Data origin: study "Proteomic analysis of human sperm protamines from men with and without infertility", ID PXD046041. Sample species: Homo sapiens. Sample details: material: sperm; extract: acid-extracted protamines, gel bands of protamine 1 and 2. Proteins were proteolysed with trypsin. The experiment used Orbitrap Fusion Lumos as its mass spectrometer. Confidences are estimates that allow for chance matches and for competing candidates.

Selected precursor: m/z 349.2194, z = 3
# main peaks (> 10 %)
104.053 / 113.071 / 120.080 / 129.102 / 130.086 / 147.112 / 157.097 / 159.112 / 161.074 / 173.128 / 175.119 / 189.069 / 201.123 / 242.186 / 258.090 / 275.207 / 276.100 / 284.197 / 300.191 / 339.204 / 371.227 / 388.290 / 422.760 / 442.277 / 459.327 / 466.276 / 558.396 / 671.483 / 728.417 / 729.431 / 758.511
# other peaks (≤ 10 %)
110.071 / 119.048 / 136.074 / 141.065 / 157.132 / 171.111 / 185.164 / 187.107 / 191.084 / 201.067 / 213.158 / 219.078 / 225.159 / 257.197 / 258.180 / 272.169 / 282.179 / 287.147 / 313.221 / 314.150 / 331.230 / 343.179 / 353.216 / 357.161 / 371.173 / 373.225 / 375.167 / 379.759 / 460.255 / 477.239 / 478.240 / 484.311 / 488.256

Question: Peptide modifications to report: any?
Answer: Negative.

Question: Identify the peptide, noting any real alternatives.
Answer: VGMSLVALKK
Estimated probability: 0.99

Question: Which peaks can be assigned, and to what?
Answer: immonium M (104.053); a2 (129.102); y1-17 (130.086); y1 (147.112); b2 (157.097); y2-18 (257.197); internal-GMS-18 (258.090); y2-17 (258.180); y2 (275.207); internal-GMS (276.100); internal-SLV-18 (282.179); internal-LVA (284.197); internal-SLV (300.191); internal-ALK (313.221); b4-18 (357.161); internal-SLVA (371.227); b4 (375.167); y7^2+ (379.759); y3 (388.290); y4 (459.327); a5 (460.255); b5 (488.256); y5 (558.396); y6 (671.483); y7 (758.511)

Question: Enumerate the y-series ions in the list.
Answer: y1, y2, y3, y4, y5, y6 and y7.